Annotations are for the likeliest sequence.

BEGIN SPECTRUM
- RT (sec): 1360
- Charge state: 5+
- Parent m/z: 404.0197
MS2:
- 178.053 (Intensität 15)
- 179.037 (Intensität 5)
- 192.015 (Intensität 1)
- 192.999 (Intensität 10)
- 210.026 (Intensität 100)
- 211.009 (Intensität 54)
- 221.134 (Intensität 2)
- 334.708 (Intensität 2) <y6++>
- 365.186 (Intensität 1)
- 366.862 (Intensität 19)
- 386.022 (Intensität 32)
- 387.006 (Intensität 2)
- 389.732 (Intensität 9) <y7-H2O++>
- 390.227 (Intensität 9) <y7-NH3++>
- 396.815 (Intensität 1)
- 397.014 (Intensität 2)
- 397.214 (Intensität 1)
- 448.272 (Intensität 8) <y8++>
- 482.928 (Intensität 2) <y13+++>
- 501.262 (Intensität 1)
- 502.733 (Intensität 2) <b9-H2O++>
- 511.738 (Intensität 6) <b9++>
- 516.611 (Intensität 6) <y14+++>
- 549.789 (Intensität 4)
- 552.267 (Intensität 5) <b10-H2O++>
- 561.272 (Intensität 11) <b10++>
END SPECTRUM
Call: FHALTAHDEVVQLHGTLK
How sure: highly likely, 90%
Matched intensity: 19%; Bonds covered: 5 of 17; Protein match: Fumarate hydratase class II (fumC, P64172); Protein's organism: Staphylococcus aureus

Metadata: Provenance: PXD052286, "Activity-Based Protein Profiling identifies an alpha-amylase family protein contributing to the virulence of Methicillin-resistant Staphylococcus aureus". Species: Staphylococcus aureus. Recorded for this sample: strain: USA300 JE2; material: cells; medium: tryptic soy agar with 100 mM MgCl2; time: 24 h growth; extract: streptavidin enrichment of probe-labelled proteins. Protein digestion was performed with trypsin. Spectra from LTQ Orbitrap, fragmentation method CID.